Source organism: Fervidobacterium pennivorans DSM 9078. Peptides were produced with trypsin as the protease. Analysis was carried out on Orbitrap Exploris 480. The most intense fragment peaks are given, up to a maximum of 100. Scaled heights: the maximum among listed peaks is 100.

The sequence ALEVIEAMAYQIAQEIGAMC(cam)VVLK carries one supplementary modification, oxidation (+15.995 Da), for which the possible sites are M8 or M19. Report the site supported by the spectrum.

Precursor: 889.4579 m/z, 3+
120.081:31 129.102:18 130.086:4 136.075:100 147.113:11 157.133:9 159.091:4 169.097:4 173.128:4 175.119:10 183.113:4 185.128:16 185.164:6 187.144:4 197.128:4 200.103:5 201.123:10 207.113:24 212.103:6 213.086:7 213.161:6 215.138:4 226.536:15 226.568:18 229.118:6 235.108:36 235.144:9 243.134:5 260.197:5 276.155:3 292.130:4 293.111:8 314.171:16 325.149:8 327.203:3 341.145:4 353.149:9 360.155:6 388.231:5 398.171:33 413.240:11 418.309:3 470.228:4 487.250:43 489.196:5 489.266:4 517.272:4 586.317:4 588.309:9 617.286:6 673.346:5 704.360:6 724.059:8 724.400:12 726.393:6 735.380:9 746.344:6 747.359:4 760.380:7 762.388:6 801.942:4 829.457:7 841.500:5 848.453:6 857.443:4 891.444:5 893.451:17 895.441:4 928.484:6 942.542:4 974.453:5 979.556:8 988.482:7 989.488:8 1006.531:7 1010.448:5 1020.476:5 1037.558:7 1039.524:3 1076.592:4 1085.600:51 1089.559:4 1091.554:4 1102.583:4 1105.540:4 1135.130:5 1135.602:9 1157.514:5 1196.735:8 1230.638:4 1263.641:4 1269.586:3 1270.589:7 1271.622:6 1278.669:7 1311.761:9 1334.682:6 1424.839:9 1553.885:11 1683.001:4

Judged by y8 at 893.451, y9 at 1006.531 and y12 at 1334.682, the fit is to M19 and not to M8. Position of the modification: M19. Written out: ALEVIEAMAYQIAQEIGAM(ox)C(cam)VVLK.

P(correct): 0.99
Fragment ions:
129.102,y1-H2O
130.086,y1-NH3
136.075,Imm-Y
147.113,y1
157.133,a2
185.128,b2
260.197,y2
314.171,b3
413.240,b4
726.393,b7
829.457,y8-CH4SO
857.443,b8
893.451,y8
928.484,b9
942.542,y9-CH4SO
1006.531,y9
1091.554,b10
1263.641,y11
1334.682,y12